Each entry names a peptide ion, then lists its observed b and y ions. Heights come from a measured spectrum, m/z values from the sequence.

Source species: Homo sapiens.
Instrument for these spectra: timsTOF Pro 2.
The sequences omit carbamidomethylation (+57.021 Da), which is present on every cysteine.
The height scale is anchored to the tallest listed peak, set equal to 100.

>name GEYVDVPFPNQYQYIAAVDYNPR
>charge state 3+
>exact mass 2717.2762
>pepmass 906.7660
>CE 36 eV
#mass/charge;abundance %;ion
664.305;100;y5
549.278;67;y4
564.230;53;b5
1028.500;49;y17++
1181.595;47;y10
907.420;43;b8
449.203;33;b4
1135.547;33;y19++
906.439;29;y15++
663.298;18;b6
//

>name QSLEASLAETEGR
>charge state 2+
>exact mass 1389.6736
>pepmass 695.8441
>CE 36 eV
#mass/charge;abundance %;ion
529.262;100;b5
1175.590;94;y11
662.310;91;y6
591.273;84;y5
775.394;73;y7
862.427;73;y8
1062.506;73;y10
462.231;69;y4
933.464;68;y9
458.225;60;b4
361.183;48;y3
329.182;32;b3
//

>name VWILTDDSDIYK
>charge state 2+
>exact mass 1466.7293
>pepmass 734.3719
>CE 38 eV
#mass/charge;abundance %;ion
956.421;100;y8
1069.505;48;y9
1182.589;47;y10
310.176;43;y2
399.239;40;b3
625.319;35;y5
855.373;35;y7
423.260;28;y3
740.346;26;y6
512.323;25;b4
728.398;18;b6
538.287;14;y4
1045.484;14;b9
286.155;13;b2
//

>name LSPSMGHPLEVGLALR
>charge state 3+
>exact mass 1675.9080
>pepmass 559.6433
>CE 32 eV
#mass/charge;abundance %;ion
581.341;100;y11++
552.830;61;y10++
690.377;55;y13++
628.414;39;y6
757.457;39;y7
738.903;34;y14++
1104.652;31;y10
870.541;28;y8
1292.714;25;y12
529.346;18;y5
967.594;13;y9
//

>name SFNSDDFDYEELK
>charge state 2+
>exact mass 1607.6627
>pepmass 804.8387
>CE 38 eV
#mass/charge;abundance %;ion
551.210;100;b5
928.332;91;b8
1058.468;89;y8
943.441;56;y7
518.282;55;y4
1374.570;48;y11
389.239;45;y3
1260.527;44;y10
681.345;43;y5
349.151;39;b3
1220.438;18;b10
1173.495;11;y9
796.372;9;y6
//

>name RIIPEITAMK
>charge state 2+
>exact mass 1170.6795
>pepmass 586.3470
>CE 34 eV
#mass/charge;abundance %;ion
1025.581;100;b9
450.238;97;y4
722.456;95;b6
563.322;93;y5
383.277;91;b3
894.541;76;b8
278.153;68;y2
823.504;68;b7
902.502;67;y8
349.190;64;y3
789.417;63;y7
609.372;33;b5
//

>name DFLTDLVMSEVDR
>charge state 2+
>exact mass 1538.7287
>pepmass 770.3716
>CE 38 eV
#mass/charge;abundance %;ion
835.398;100;y7
1277.641;88;y11
376.187;63;b3
592.261;60;b5
1063.509;55;y9
736.329;49;y6
804.414;47;b7
948.482;46;y8
263.103;44;b2
389.214;44;y3
605.289;40;y5
477.234;38;b4
705.345;38;b6
935.454;27;b8
1164.557;25;y10
518.257;24;y4
//

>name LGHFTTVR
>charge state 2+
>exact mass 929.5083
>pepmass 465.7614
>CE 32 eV
#mass/charge;abundance %;ion
623.351;100;y5
556.288;69;b5
455.240;47;b4
476.283;44;y4
657.336;43;b6
760.410;21;y6
756.404;7;b7
//

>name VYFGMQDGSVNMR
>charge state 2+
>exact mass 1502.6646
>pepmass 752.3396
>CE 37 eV
#mass/charge;abundance %;ion
778.351;100;y7
663.324;94;y6
467.229;86;b4
906.410;71;y8
985.408;67;b9
263.139;66;b2
420.202;66;y3
598.269;63;b5
1241.540;56;y11
606.303;50;y5
306.159;43;y2
1094.472;43;y10
1037.450;41;y9
898.376;10;b8
//

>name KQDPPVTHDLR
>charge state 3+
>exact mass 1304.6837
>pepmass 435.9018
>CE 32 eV
#mass/charge;abundance %;ion
288.203;100;y2
641.337;61;y5
837.458;55;y7
419.233;53;y7++
540.289;41;y4
403.230;37;y3
566.293;34;b5
740.405;32;y6
469.241;26;b4
934.510;5;y8
//

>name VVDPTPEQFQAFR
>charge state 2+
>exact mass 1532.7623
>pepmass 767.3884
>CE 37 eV
#mass/charge;abundance %;ion
1022.505;100;y8
925.453;84;y7
393.224;83;y3
668.352;83;y5
512.271;79;b5
1220.606;44;y10
314.171;40;b3
1335.633;37;y11
1123.553;13;y9
//

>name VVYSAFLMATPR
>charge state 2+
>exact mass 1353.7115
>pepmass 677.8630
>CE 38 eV
#mass/charge;abundance %;ion
688.381;100;y6
272.172;81;y2
575.297;75;y5
1156.582;75;y10
993.519;70;y9
835.449;34;y7
1255.650;34;y11
444.257;27;y4
373.219;24;y3
906.487;20;y8
449.239;14;b4
780.429;5;b7
//

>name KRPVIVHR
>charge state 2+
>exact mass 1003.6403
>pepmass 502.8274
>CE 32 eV
#mass/charge;abundance %;ion
720.452;100;y6
623.399;67;y5
830.536;53;b7
285.203;45;b2
693.477;40;b6
//

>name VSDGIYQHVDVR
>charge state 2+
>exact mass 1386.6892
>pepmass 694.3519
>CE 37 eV
#mass/charge;abundance %;ion
753.400;100;y6
625.342;89;y5
359.156;65;b4
916.464;55;y7
1086.569;53;y9
488.283;42;y4
472.240;42;b5
274.187;39;y2
763.362;36;b7
1029.548;34;y8
635.304;24;b6
1288.628;18;y11
900.421;15;b8
1114.516;7;b10
//